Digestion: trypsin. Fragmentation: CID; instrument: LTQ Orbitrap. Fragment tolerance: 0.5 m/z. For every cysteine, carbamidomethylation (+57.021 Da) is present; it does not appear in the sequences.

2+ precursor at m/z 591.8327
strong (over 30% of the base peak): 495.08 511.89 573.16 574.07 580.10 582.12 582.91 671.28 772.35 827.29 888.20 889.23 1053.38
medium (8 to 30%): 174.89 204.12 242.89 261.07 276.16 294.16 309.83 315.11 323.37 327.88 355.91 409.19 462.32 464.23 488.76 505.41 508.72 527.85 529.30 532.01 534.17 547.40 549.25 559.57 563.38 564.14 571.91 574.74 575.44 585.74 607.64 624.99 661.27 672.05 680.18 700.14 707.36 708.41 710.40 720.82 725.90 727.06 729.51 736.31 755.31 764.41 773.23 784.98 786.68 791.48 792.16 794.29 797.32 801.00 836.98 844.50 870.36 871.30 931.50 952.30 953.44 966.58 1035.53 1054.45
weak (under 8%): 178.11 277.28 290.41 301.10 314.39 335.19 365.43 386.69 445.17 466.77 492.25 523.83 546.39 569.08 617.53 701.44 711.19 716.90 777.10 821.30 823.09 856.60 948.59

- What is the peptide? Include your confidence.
    AGNIGVPASAVAR - 0.90

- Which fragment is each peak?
  174.89: y1+ | 671.28: y7+ | 827.29: y9+ | 527.85: y11++ | 242.89: b3+ | 355.91: b4+ | 511.89: b6+ | 680.18: b8+ | 495.08: b6-NH3+ | 821.30: b10-NH3+ | 582.91: parent-H2O++

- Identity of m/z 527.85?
  m/z 527.85 is y11++: the last 11 residues (NIGVPASAVAR), charge 2+.